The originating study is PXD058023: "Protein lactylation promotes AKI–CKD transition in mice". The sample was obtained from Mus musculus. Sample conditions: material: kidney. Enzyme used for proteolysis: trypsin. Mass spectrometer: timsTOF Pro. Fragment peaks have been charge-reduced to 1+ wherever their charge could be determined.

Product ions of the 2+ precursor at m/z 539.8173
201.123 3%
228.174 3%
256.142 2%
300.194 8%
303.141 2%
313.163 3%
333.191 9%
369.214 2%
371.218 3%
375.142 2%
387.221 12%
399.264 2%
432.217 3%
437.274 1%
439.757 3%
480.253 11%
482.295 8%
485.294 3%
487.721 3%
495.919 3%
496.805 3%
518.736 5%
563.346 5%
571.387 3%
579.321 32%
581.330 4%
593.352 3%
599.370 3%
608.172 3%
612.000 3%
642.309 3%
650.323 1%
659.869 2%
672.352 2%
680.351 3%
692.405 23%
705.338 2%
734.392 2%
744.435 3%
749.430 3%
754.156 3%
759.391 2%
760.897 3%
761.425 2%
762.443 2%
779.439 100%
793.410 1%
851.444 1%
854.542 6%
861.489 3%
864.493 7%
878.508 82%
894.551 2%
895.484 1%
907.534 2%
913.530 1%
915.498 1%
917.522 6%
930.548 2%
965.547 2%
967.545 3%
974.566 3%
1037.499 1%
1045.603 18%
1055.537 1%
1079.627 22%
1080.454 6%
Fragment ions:
333.19,y3 +GTR
480.25,y4 +F
579.32,y5 +V
692.41,y6 +I
779.44,y7 +S
878.51,y8 +V
439.76,y8^2
201.12,b2 +SI
300.19,b3 +V
387.22,b4 +S
599.37,b6 +IV
761.43,y7-18
861.49,y8-17
974.57,y9-17
369.21,b4-18
482.30,b5-18
What it could be:
1) SIVSIVFGTR, probability 99%
Modifications: none | Elemental formula: C49H83N13O14 | Precursor mass error: +1.7 ppm | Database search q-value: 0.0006 | Species: Mus musculus | Observed mass: 1077.620 Da | Stretches of unproven order: S1-I2, G8-R10